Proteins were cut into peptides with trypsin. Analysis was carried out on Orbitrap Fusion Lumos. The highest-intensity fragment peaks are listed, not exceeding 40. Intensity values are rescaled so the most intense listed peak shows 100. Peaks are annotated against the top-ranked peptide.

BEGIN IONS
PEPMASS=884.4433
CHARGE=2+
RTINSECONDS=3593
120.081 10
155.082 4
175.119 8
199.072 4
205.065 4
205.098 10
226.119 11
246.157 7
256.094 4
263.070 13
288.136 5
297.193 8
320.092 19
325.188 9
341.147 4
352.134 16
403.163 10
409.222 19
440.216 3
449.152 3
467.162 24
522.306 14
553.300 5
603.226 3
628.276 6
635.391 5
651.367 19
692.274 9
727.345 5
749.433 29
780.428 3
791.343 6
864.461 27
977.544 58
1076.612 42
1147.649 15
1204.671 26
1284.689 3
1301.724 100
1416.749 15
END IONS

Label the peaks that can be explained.
y12 at 1301.724, y8 at 977.544, y9 at 1076.612, y6 at 749.433, y7 at 864.461, y11 at 1204.671, b4 at 467.162, y3 at 409.222, internal-GM[Oxidation]D at 320.092, y12++ at 651.367, b3 at 352.134, y13 at 1416.749, y10 at 1147.649, y4 at 522.306, internal-M[Oxidation]D at 263.070, internal-PGA at 226.119, b4-CH4SO at 403.163, F immonium at 120.081, b2 at 205.098, internal-PGAV at 325.188, b7 at 692.274, y1 at 175.119, y2 at 246.157, b7-CH4SO at 628.276, b8 at 791.343, b3-CH4SO at 288.136, y5 at 635.391, b8-CH4SO at 727.345, internal-PGAVLD at 553.300, internal-GM[Oxidation] at 205.065, internal-DPGA at 341.147, internal-PG at 155.082, b6-H2O at 603.226, y12-NH3 at 1284.689, b4-H2O at 449.152

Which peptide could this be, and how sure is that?
FGM[Oxidation]DPGAVLDNIIYAR
Conf.: secure

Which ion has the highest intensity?
m/z 1301.724 is y12: the last 12 residues (PGAVLDNIIYAR), charge 1+.